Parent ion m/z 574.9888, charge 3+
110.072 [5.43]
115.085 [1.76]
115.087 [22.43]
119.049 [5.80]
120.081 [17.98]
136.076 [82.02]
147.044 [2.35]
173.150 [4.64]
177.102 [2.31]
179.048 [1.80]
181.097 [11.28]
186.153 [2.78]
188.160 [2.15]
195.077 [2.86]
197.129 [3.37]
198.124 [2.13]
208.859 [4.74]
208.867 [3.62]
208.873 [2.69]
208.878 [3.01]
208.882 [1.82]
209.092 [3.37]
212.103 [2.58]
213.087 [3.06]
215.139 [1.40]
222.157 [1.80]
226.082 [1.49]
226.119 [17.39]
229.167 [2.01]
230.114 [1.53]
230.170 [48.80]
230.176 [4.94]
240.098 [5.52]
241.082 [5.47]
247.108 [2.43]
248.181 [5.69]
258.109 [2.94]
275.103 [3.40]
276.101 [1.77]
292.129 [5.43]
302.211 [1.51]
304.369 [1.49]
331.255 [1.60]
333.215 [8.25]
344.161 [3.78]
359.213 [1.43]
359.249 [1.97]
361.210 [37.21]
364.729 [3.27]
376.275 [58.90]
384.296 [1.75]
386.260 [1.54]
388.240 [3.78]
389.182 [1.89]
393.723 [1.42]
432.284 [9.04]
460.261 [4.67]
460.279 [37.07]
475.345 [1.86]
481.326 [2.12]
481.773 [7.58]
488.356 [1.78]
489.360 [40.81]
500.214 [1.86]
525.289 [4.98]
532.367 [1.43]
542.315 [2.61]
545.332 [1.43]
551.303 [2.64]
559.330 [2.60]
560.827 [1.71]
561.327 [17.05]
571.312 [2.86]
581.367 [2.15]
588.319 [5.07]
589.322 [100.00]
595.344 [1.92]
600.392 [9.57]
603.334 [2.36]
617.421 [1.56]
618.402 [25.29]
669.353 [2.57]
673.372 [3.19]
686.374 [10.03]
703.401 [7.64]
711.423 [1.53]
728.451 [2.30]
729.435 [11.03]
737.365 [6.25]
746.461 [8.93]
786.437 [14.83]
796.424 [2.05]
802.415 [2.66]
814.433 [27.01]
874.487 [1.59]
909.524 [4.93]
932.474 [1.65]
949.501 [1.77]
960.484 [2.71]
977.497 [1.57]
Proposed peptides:
1. (+229.16)-MVEPQYQELK(+229.16) - almost certain, 99%
Modifications: a TMT 6/10/11-plex tag on the N-terminus and a TMT 6/10/11-plex tag on K10
Chemical formula: C72[13C]8H129N15[15N]2O22S
Theoretical neutral mass: 1721.9428 Da
Mass error: +1.0 ppm
Share of listed intensity explained: 71%
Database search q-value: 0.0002
Taxon: Homo sapiens
Neutral mass: 1721.945 Da
Order taken from the database: none
Marked peaks: {"136.076": "imm. Y", "198.124": "PQ-28 internal", "226.119": "PQ internal", "230.114": "QE-28 internal", "230.170": "intact tag", "240.098": "QE-18 internal", "258.109": "QE internal", "292.129": "QY internal", "333.215": "a1", "359.249": "y1-17", "361.210": "b1", "364.729": "y4-18^2+", "376.275": "y1", "389.182": "PQY internal", "432.284": "a2", "460.279": "b2", "489.360": "y2", "561.327": "a3", "571.312": "b3-18", "589.322": "b3", "600.392": "y3-18", "618.402": "y3", "686.374": "b4", "728.451": "y4-18", "729.435": "y4-17", "746.461": "y4", "786.437": "a5", "796.424": "b5-18", "814.433": "b5", "909.524": "y5", "949.501": "a6", "977.497": "b6"}

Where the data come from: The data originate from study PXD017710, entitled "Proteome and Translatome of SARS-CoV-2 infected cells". Material from Homo sapiens was analysed. For digestion, trypsin was used. Note that the data were acquired on Q Exactive HF with HCD fragmentation.